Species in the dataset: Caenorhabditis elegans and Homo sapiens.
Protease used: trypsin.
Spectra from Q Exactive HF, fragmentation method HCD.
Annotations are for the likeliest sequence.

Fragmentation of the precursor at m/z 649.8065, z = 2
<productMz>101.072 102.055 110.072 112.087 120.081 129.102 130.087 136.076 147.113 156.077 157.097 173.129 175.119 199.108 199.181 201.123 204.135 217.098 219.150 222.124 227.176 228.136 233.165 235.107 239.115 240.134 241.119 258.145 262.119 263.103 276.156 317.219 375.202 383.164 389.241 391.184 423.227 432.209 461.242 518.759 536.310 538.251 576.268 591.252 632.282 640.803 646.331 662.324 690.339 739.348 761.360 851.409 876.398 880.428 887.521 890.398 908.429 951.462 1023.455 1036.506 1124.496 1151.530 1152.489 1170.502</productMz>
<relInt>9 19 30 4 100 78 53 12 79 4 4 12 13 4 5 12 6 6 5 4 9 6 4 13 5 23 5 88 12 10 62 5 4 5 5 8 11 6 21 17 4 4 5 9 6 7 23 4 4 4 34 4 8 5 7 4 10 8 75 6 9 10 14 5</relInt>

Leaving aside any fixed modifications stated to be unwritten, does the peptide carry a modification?
No, none.

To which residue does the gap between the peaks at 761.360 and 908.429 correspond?
Spacing 147.069 -> phenylalanine (F), residue mass 147.068.

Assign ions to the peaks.
y1 +K (147.11), y2 +E (276.16), y3 +D (391.18), y4 +F (538.25), y8^2 (461.24), y9 +D (1036.51), y9^2 (518.76), y10 +D (1151.53), y10^2 (576.27), b2 +FD (263.10), b5 +DGR (591.25), b7 +VA (761.36), b8 +F (908.43), b9 +D (1023.46), b10 +E (1152.49), y1-H2O (129.10), y1-NH3 (130.09), y2-H2O (258.15), y6-H2O (690.34), a2 (235.11), a8 (880.43), a10 (1124.50), prec-H2O^2 (640.80), immonium E (102.06), immonium R-NH3 (112.09), immonium F (120.08)

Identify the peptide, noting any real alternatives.
1) FDDGRVAFDEK (confidence 99%)

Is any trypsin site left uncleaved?
1 left uncut: after R5.

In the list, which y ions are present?
y1, y2, y3, y4, y8, y9 and y10.

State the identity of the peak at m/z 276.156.
Peak m/z 276.156 -> y2: the last 2 residues (EK), charge 1+.

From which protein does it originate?
Protein disulfide-isomerase 2 (pdi-2, Q17770, Caenorhabditis elegans), residues 205 to 215.